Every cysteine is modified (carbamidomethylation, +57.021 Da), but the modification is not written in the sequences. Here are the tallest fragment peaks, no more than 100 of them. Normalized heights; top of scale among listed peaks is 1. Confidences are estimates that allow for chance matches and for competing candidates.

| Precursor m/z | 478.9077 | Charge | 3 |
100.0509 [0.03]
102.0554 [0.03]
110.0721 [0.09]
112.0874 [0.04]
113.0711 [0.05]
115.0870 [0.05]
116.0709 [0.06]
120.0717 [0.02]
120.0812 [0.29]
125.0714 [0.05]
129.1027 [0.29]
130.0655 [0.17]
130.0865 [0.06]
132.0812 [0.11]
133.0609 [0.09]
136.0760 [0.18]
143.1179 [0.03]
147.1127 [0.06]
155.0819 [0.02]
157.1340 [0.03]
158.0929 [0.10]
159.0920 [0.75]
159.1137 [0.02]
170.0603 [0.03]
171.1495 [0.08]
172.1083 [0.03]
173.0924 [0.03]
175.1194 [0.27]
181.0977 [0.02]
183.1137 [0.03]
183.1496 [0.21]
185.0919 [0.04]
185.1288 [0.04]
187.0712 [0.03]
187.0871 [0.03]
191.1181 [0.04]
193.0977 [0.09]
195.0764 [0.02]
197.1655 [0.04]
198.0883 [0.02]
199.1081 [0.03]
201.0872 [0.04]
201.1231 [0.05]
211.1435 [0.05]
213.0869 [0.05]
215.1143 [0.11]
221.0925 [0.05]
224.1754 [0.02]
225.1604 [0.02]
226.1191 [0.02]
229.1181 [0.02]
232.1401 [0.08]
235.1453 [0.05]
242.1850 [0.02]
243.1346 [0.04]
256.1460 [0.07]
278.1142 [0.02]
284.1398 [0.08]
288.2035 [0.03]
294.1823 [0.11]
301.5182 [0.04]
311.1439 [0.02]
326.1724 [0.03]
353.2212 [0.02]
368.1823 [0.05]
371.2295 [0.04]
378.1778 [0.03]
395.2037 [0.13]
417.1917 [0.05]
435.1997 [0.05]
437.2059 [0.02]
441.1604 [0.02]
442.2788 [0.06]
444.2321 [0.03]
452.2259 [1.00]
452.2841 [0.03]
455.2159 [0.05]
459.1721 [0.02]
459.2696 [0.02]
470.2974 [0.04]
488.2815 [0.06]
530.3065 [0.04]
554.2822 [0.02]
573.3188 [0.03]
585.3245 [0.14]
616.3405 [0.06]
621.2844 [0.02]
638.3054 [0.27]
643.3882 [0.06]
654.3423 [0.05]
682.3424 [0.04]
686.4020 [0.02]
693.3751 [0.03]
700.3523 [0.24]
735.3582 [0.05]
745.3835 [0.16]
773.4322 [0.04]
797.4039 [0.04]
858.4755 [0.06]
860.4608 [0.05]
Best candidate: KLEVDDPWGYGR [uncertain]; KIEVDDPWGYGR [uncertain]
The I/L forms fit the peaks equally well.
Neutral mass: 1433.701 Da
Ion assignments, taking the likeliest candidate:
102.06 imm(E)
112.09 imm(R-NH3)
136.08 imm(Y)
158.09 y1-NH3
159.09 imm(W)
175.12 y1
185.09 int(DP-CO)
193.10 int(GY-CO)
201.12 int(EV-CO)
213.09 int(DP)
215.11 y2-NH3
221.09 int(GY)
224.18 b2-H2O
225.16 b2-NH3
229.12 int(EV)
232.14 y2
242.19 b2
243.13 int(LE)
256.15 int(PW-CO)
278.11 int(GYG)
284.14 int(PW)
311.14 y5-NH3(2+)
353.22 b3-H2O
368.18 y6(2+)
371.23 b3
378.18 y3-NH3
395.20 y3
435.20 y4-NH3
452.23 y4
452.28 b4-H2O
459.17 int(EVDD)
470.30 b4
585.32 b5
621.28 y5-NH3
638.31 y5
682.34 b6-H2O
700.35 b6
735.36 y6
797.40 b7

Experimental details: The specimen is from Streptomyces peucetius subsp. caesius. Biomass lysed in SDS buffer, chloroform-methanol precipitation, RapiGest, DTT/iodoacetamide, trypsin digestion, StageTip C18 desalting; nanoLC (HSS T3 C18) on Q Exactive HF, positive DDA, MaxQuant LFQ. The digestion used trypsin. Recorded with HCD fragmentation (instrument: Q Exactive HF).